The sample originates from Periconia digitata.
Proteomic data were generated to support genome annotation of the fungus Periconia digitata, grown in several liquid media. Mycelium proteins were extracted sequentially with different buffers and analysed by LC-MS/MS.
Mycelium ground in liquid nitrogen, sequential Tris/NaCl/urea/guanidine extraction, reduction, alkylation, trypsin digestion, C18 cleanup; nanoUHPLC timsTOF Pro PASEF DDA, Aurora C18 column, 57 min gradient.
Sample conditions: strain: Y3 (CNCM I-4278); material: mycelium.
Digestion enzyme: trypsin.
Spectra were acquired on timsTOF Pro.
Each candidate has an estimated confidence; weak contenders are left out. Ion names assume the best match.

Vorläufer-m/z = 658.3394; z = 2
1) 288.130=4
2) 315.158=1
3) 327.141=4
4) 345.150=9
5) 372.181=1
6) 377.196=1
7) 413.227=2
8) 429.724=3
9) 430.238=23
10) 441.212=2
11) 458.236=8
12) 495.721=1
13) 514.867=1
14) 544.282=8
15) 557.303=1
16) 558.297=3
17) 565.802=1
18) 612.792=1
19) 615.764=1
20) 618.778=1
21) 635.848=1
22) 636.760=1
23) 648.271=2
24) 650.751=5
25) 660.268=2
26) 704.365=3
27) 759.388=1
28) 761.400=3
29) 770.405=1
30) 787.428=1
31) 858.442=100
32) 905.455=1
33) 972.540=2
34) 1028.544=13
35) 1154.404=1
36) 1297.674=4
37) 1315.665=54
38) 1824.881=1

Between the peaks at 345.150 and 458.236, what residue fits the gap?
The spacing comes out at 113.086. That corresponds to leucine or isoleucine (L/I), residue mass 113.084.

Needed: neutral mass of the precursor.
Applying (m/z − 1.00728) × 2 yields 1314.664 Da.

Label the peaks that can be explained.
y3 +PQA at 315.158 | y6 +GGK at 557.303 | y7 +F at 704.365 | y8 +G at 761.400 | y9 +P at 858.442 | y9++ at 429.724 | y11 +GI at 1028.544 | b2 +WT at 288.130 | b3 +G at 345.150 | b4 +I at 458.236 | b7 +PGF at 759.388 | b3-H2O at 327.141 | precursor at 1315.665 | int PGFGGK at 544.282

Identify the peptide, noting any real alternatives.
1. WTGIPGFGGKPQA	99%

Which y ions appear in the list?
y3, y6, y7, y8, y9 and y11.

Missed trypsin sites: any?
Missed cleavages: none.